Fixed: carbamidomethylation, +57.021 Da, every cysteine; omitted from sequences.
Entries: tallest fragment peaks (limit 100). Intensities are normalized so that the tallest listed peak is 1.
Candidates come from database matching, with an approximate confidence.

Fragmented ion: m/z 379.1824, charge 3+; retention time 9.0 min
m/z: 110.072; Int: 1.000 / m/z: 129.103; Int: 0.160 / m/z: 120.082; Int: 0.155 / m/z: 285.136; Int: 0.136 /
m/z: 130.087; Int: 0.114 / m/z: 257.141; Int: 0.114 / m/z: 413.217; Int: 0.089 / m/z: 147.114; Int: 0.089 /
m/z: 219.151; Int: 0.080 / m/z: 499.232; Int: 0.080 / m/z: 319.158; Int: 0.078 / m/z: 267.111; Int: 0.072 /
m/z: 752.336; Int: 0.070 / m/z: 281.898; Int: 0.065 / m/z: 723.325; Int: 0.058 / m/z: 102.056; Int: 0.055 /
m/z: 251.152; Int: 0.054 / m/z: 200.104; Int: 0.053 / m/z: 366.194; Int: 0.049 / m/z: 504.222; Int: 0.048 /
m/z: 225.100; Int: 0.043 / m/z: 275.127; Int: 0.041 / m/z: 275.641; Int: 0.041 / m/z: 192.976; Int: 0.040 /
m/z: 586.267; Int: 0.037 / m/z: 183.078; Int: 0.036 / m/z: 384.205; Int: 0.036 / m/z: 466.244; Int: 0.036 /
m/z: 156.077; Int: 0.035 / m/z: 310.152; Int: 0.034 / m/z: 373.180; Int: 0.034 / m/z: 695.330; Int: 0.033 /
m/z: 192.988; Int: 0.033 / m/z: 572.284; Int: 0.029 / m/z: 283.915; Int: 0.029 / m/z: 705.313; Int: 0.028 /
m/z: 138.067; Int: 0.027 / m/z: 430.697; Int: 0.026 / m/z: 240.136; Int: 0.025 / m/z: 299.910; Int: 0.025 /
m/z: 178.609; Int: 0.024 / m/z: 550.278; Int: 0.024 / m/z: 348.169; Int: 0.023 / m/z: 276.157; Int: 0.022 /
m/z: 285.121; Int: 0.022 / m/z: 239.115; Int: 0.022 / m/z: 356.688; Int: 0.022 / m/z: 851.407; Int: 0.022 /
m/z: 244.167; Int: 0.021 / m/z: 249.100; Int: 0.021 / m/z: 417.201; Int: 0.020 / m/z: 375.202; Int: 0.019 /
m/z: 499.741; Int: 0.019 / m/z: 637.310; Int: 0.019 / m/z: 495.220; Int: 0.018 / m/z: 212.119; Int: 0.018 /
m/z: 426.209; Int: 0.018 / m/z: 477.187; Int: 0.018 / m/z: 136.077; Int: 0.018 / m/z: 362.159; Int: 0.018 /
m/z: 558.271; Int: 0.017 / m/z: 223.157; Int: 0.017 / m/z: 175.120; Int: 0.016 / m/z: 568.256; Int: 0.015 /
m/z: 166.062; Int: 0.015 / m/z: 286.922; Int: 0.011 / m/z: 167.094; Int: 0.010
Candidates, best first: {"HFVDSHHQ[+0.9840]K": "99%"}
PTMs: deamidation on Q8; Formula: C50H70N16O15; Theoretical neutral mass: 1134.5207 Da; Error: +4.1 ppm; Explained intensity: 76%; From protein: Staphylococcal nuclease domain-containing protein 1 (SND1, Q7KZF4); Residues: 185-193; Precursor neutral mass: 1134.525 Da
Interpreted peaks: 110.072 [immonium H]; 120.082 [immonium F]; 129.103 [y(1)-H2O]; 130.087 [y(1)-NH3]; 147.114 [y(1)]; 225.100 [int(SH)]; 239.115 [int(HQ[+0.9840]-CO)]; 257.141 [a(2)]; 267.111 [int(HQ[+0.9840])]; 275.127 [int(HH)]; 275.641 [y(4)(2+)]; 276.157 [y(2)]; 285.136 [b(2)]; 310.152 [y(5)-H2O(2+)]; 319.158 [y(5)(2+)]; 362.159 [int(SHH)]; 366.194 [b(3)-H2O]; 373.180 [precursor-H2O(3+)]; 384.205 [b(3)]; 413.217 [y(3)]; 417.201 [y(7)-H2O(2+)]; 426.209 [y(7)(2+)]; 430.697 [b(7)(2+)]; 477.187 [int(DSHH)]; 495.220 [b(8)(2+)]; 499.232 [b(4)]; 499.741 [y(8)(2+)]; 550.278 [y(4)]; 558.271 [a(5)]; 568.256 [b(5)-H2O]; 586.267 [b(5)]; 637.310 [y(5)]; 695.330 [a(6)]; 705.313 [b(6)-H2O]; 723.325 [b(6)]; 752.336 [y(6)]; 851.407 [y(7)]

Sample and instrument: The material is from Homo sapiens. Recorded for this sample: material: saliva; clinical group: healthy; fraction: 7. Enzyme used for proteolysis: trypsin. Fragmentation mode: HCD.